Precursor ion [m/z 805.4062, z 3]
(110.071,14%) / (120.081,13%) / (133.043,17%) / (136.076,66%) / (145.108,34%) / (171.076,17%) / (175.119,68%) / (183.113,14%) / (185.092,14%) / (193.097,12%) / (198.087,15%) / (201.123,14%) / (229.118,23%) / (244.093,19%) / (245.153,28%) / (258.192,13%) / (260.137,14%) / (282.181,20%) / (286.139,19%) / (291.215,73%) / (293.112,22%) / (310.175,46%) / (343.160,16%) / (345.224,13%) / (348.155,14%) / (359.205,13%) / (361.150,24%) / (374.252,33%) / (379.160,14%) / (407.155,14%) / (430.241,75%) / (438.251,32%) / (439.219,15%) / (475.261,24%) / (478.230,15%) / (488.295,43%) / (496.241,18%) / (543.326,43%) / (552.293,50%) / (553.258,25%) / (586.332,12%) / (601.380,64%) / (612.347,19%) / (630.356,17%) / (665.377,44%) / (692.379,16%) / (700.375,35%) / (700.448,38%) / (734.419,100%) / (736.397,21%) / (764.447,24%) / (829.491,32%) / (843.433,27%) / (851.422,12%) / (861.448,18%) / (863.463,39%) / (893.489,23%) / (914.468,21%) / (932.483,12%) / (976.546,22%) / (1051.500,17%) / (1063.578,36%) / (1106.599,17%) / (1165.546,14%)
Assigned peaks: 175.119 -> y1, 734.419 -> y6, 863.463 -> y7, 976.546 -> y8, 1063.578 -> y9, 260.137 -> b1, 359.205 -> b2, 430.241 -> b3, 543.326 -> b4, 630.356 -> b5, 861.448 -> b8, 932.483 -> b9, 612.347 -> b5-H2O, 843.433 -> b8-H2O, 914.468 -> b9-H2O, 348.155 -> int. PSY, 133.043 -> C(cam) immonium, 136.076 -> Y immonium, 145.108 -> cleaved tag
Candidate sequences:
- (+144.10)-DVALSSGSAC(+57.02)TSASLEPSYVLR [0.99]
Modified residues: an iTRAQ 4-plex tag on the N-terminus and carbamidomethylation on C10 | Chemical formula: C99[13C]3H168N27[15N]O37S | Calculated monoisotopic mass: 2413.1917 Da | Matched intensity: 38% | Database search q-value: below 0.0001

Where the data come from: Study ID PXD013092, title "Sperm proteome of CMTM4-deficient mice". Organism of origin: Mus musculus. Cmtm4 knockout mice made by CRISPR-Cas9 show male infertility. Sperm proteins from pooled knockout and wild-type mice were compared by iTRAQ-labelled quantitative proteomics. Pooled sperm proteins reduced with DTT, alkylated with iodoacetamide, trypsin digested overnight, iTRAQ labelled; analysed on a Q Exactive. Conditions of this sample: material: sperm; itraq mix: Cmtm4 knockout and wild type. Cleavage enzyme: trypsin. Recorded on Q Exactive.